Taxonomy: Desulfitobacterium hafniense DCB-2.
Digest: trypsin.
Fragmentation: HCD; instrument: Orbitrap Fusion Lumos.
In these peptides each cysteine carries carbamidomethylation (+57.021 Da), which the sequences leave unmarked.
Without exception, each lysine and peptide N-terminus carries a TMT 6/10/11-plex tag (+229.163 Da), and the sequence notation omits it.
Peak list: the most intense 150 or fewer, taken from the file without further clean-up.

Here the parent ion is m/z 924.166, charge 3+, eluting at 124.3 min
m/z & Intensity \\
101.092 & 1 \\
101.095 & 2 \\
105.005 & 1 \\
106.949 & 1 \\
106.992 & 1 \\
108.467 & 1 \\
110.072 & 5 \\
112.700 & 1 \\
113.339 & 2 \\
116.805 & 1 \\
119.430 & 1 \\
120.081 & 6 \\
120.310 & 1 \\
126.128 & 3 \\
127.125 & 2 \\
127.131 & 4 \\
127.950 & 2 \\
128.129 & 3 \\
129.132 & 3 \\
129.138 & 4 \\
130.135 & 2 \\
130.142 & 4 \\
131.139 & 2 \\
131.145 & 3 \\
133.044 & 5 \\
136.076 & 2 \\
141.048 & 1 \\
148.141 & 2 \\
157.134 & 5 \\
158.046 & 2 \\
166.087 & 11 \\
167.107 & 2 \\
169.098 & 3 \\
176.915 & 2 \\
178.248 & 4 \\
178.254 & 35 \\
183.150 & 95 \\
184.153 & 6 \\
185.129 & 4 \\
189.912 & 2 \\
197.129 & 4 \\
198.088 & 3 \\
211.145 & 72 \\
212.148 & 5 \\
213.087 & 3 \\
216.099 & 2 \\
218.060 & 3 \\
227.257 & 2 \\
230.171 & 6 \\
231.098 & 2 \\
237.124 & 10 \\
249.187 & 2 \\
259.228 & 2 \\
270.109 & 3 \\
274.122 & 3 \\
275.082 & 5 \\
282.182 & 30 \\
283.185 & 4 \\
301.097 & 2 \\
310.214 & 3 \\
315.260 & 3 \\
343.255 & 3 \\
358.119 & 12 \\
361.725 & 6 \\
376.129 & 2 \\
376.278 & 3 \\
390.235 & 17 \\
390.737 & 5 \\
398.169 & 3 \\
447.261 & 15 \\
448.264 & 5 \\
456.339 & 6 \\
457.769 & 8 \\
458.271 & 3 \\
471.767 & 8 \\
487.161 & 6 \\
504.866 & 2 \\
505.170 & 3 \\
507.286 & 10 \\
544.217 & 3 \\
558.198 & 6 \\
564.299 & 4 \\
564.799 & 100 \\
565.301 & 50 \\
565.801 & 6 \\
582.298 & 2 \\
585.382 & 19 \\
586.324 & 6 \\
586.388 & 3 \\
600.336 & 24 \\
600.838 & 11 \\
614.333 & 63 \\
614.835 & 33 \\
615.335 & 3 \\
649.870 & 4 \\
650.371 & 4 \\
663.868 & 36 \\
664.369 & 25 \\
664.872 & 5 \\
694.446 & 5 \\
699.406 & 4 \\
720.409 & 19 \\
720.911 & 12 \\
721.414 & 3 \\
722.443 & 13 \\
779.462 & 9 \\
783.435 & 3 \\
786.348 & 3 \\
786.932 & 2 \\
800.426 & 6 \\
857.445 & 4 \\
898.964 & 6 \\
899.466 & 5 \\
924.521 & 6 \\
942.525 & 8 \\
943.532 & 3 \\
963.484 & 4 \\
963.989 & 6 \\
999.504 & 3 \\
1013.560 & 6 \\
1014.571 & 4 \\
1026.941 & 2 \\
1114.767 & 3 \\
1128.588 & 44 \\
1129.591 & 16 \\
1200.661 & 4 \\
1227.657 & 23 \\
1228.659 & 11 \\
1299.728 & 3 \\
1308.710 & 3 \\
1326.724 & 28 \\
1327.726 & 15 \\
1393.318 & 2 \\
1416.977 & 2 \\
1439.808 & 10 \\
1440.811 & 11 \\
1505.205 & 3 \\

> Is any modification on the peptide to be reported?
The answer is no.

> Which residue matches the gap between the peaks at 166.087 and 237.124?
The two peaks differ by 71.037; this matches alanine (A), residue mass 71.037.

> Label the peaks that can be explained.
y1 166.087, y2 237.124, y4 447.261, b1 343.255, b2 456.339, b3 585.382, b4 722.443, b4++ 361.725, b5 779.462, b5++ 390.235, b6 942.525, b6++ 471.767, b7 1013.560, b7++ 507.286, b8 1128.588, b8++ 564.799, b9 1227.657, b9++ 614.333, b10 1326.724, b10++ 663.868, b11 1439.808, b11++ 720.409, b12++ 800.426, b14++ 857.445, b10-H2O 1308.710, b15-H2O++ 898.964, b16-H2O++ 963.484, a1 315.260, a4 694.446, int. LA-CO 157.134, int. AP 169.098, int. PI-CO 183.150, int. LA 185.129, int. VP 197.129, int. GGT-H2O 198.088, int. PI 211.145, int. TE-H2O 213.087, int. GGT 216.099, int. CG 218.060, int. TE 231.098, int. LC 274.122, int. CGG 275.082, int. API 282.182, int. PIV 310.214, int. CGGT 376.129, H immonium 110.072, F immonium 120.081, C(cam) immonium 133.044, Y immonium 136.076, cleaved tag 230.171, reporter 126.128, reporter 127.125, reporter 127.131, reporter 128.129, reporter 129.132, reporter 129.138, reporter 130.135, reporter 130.142, reporter 131.139, reporter 131.145, int. PI-CO isotope 184.153, int. PI isotope 212.148, int. API isotope 283.185, b5++ isotope 390.737, y4 isotope 448.264, b8++ isotope 565.301, b8++ 2nd isotope 565.801, b3 isotope 586.388, b9++ isotope 614.835, b9++ 2nd isotope 615.335, b10++ isotope 664.369, b10++ 2nd isotope 664.872, b11++ isotope 720.911, b11++ 2nd isotope 721.414, b15-H2O++ isotope 899.466, b6 isotope 943.532, b16-H2O++ isotope 963.989, b7 isotope 1014.571, b8 isotope 1129.591, b9 isotope 1228.659, b10 isotope 1327.726, b11 isotope 1440.811

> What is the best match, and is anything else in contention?
#1 LIEHGYADVVLCGGTEAPIVPLAF - almost certain